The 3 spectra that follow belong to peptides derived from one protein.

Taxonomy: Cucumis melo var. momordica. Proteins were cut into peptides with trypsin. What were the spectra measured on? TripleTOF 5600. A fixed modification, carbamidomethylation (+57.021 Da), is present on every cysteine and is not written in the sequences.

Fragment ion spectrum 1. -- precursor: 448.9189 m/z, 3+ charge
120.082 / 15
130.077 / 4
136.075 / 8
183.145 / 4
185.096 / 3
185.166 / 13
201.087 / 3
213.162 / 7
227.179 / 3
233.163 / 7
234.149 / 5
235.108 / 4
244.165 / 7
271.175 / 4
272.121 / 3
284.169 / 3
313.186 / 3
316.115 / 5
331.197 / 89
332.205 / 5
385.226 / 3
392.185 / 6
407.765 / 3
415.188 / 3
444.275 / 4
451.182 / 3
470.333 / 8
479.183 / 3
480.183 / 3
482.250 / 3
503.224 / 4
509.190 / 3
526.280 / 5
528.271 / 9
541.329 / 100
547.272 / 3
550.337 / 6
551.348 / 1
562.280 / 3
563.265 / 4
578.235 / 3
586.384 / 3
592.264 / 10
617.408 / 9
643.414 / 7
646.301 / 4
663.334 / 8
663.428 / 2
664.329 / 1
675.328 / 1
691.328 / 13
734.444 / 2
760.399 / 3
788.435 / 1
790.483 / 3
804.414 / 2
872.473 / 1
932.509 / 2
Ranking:
  LVAEDYLPLPSK: 0.99
Peak labels:
234.149  y2
331.197  y3
444.275  y4
541.329  y5
271.175  y5++
932.509  y8
213.162  b2
528.271  b5
691.328  b6
804.414  b7
313.186  y3-H2O
185.166  a2
663.334  a6
201.087  internal AE
316.115  internal AED
392.185  internal DYL
136.075  Y immonium

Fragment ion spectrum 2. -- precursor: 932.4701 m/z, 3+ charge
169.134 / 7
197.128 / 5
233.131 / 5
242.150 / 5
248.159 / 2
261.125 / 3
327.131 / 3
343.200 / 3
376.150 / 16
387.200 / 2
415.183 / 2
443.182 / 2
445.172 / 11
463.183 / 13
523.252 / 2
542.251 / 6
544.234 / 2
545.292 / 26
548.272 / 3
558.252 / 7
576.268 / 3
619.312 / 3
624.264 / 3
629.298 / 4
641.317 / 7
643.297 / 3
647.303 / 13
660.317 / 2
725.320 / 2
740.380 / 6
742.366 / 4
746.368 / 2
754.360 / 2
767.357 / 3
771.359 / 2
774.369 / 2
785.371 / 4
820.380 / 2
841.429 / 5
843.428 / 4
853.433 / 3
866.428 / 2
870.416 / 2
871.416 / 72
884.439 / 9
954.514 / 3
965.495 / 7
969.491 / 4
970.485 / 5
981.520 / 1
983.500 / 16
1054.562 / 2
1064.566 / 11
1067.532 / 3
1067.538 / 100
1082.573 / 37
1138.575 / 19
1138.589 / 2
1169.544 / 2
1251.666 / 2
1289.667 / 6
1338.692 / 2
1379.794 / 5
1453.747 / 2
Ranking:
  IQTPTDEVVVPYDSLAPVPNDPAETK: 0.99
Peak labels:
248.159  y2
545.292  y5
660.317  y6
774.369  y7
871.416  y8
970.485  y9
1067.538  y10
1138.575  y11
1251.666  y12
1338.692  y13
242.150  b2
343.200  b3
785.371  b7
884.439  b8
983.500  b9
1082.573  b10
643.297  y6-NH3
767.357  b7-H2O
866.428  b8-H2O
965.495  b9-H2O
1064.566  b10-H2O
169.134  internal VP-CO
197.128  internal VP
233.131  internal PY-CO
261.125  internal PY
327.131  internal PND
376.150  internal PYD
415.183  internal TPTD
463.183  internal PYDS
523.252  internal PVPND
576.268  internal PYDSL
624.264  internal PNDPAE
641.317  internal PTDEVV
647.303  internal PYDSLA

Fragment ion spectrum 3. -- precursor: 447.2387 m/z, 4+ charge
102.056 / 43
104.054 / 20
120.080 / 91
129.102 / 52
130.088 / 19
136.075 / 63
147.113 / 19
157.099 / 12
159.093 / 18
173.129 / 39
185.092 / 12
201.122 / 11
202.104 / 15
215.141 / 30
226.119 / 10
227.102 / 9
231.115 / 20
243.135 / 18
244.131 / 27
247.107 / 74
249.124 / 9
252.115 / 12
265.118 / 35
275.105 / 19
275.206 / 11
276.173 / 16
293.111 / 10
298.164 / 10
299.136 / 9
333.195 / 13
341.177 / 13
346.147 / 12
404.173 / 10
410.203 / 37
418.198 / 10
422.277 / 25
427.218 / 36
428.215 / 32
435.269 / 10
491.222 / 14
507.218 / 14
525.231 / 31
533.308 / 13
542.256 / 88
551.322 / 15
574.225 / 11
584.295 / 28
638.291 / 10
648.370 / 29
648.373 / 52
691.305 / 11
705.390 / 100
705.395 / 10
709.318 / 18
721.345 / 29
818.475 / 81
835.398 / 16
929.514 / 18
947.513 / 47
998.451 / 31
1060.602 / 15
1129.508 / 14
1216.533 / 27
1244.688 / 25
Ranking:
  KDPSNPSIELGPEFKK: 0.99
Peak labels:
147.113  y1
275.206  y2
422.277  y3
551.322  y4
648.373  y5
705.395  y6
818.475  y7
947.513  y8
1060.602  y9
1244.688  y11
244.131  b2
341.177  b3
428.215  b4
542.256  b5
129.102  y1-H2O
130.088  y1-NH3
533.308  y4-H2O
929.514  y8-H2O
226.119  b2-H2O
227.102  b2-NH3
410.203  b4-H2O
525.231  b5-NH3
709.318  b7-NH3
157.099  internal PS-CO
173.129  internal SI-CO
185.092  internal PS
201.122  internal SI
215.141  internal IE-CO
243.135  internal IE
299.136  internal PSN
427.218  internal PSIE
102.056  E immonium
120.080  F immonium

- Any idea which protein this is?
  UTP--glucose-1-phosphate uridylyltransferase (E5676_scaffold451G001650, A0A5D3BPF1).

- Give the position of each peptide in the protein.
  IQTPTDEVVVPYDSLAPVPNDPAETK (56-81), LVAEDYLPLPSK (175-186), KDPSNPSIELGPEFKK (394-409).

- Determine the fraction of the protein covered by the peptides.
  covered=54; length=476 residues; coverage=11%